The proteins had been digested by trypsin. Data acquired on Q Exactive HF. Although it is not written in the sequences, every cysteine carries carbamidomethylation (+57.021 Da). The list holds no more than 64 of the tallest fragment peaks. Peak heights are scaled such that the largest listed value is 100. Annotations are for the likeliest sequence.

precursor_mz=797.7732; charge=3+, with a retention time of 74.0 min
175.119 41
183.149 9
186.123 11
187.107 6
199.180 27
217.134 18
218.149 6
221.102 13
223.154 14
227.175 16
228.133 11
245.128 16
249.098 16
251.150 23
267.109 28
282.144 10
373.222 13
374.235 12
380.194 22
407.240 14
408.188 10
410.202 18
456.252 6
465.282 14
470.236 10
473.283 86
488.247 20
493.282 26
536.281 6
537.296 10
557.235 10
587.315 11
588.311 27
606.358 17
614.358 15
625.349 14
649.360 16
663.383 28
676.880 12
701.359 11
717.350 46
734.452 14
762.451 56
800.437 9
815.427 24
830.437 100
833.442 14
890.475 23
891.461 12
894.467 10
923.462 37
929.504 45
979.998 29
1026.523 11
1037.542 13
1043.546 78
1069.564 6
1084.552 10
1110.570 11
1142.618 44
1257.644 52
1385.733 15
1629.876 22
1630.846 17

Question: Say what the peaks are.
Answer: y1+ = 175.119 | y4+ = 473.283 | y5+ = 588.311 | y6+ = 717.350 | y7+ = 830.437 | y8+ = 929.504 | y9+ = 1043.546 | y10+ = 1142.618 | y11+ = 1257.644 | y12+ = 1385.733 | y14+ = 1629.876 | y14++ = 815.427 | b2+ = 227.175 | b4+ = 493.282 | b5+ = 606.358 | b6+ = 663.383 | b7+ = 762.451 | b11++ = 625.349 | y4-NH3+ = 456.252 | y9-NH3+ = 1026.523 | a2+ = 199.180 | a4+ = 465.282 | a7+ = 734.452 | internal PF-CO = 217.134 | internal HL-CO = 223.154 | internal PF = 245.128 | internal EH-H2O = 249.098 | internal HL = 251.150 | internal EH = 267.109 | internal PFK = 373.222 | internal LEH = 380.194 | internal HLGV = 407.240 | internal PFKD = 488.247 | internal PFKDV = 587.315 | internal PFKDVN = 701.359

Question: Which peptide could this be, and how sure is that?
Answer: ILEHLGVPFKDVNVLEDQGIR (prob. 99%)

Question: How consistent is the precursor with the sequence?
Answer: The deviation from the calculated m/z of 797.7725 is +0.8 ppm.

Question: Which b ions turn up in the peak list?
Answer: b2, b4, b5, b6, b7 and b11.

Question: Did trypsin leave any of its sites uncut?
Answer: Yes, 1; the enzyme did not cut after K10.